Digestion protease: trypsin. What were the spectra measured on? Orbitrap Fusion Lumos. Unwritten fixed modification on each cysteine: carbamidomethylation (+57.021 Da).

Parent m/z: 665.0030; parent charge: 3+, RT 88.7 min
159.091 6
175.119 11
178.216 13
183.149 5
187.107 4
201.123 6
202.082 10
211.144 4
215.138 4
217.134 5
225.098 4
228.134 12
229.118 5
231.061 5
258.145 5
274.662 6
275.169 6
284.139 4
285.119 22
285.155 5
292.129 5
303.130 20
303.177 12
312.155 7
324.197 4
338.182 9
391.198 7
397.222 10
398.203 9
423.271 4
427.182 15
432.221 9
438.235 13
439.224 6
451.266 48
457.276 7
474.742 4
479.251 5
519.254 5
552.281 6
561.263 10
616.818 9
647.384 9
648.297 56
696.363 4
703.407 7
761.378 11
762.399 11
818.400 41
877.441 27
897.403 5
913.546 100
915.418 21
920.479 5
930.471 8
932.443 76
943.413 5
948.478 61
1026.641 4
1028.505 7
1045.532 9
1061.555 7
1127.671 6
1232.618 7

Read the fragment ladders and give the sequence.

At charge 3+, a precursor m/z of 665.0030 gives a neutral mass of 1991.987 Da.

y ladder, read from the C-terminal end, beginning with water plus a proton (19.018):
y1 175.119: +156.101 = R
y2 303.177: +128.058 = Q
y3 432.221: +129.044 = E
y4 561.263: +129.042 = E
y5 648.297: +87.034 = S
y6 761.378: +113.081 = L/I
y7 818.400: +57.022 = G
y8 932.443: +114.043 = N
y9 1045.532: +113.089 = L/I
The last y ion falls 947.46 short of MH+, which corresponds to a gap, not read here

b series, N-terminal end first, starting from the mass of a proton (1.007):
b2 225.098: +224.091 = a gap that may be H + S (this step gives no order)
b3 338.182: +113.084 = L/I
b4 451.266: +113.084 = L/I
b6 647.384: +196.118 = a gap that may be P + V (this step gives no order)
b8 877.441: +230.057 = tentatively D + D
b9 948.478: +71.037 = A
b10 1061.555: +113.077 = L/I
b12 1232.618: +171.063 = a gap that may be G + N (this step gives no order)

Partial sequence: [224.091 Da]LL[196.118 Da][230.057 Da]ALNGLSEEQR. L is written for L/I.

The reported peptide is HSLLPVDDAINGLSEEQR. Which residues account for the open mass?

The gap of 224.091 is HS, calculated 224.091.
The gap of 196.118 is PV, calculated 196.121.
The gap of 230.057 is DD, calculated 230.054.
Total: 1991.991 Da calculated, 1991.987 Da from the precursor.

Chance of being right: 0.99
What each peak is: 932.44 [y8], 948.48 [b9], 648.30 [y5], 451.27 [b4], 818.40 [y7], 877.44 [b8], 915.42 [y8-17], 427.18 [int. PVDD], 228.13 [int. IN], 303.18 [y2], 761.38 [y6], 175.12 [y1], 561.26 [y4], 1045.53 [y9], 616.82 [b12^2+], 647.38 [b6], 338.18 [b3], 432.22 [y3], 930.47 [b9-18], 1061.56 [b10], 1232.62 [b12], 1028.51 [y9-17], 312.16 [int. PVD], 201.12 [int. SL], 439.22 [b8^2+], 274.66 [b5^2+], 217.13 [b4-18^2+], 285.16 [int. ING], 258.15 [int. GLS], 920.48 [a9], 183.15 [int. LP-28], 231.06 [int. DD], 423.27 [a4], 211.14 [int. LP], 225.10 [b2], 474.74 [b9^2+], 324.20 [b6^2+]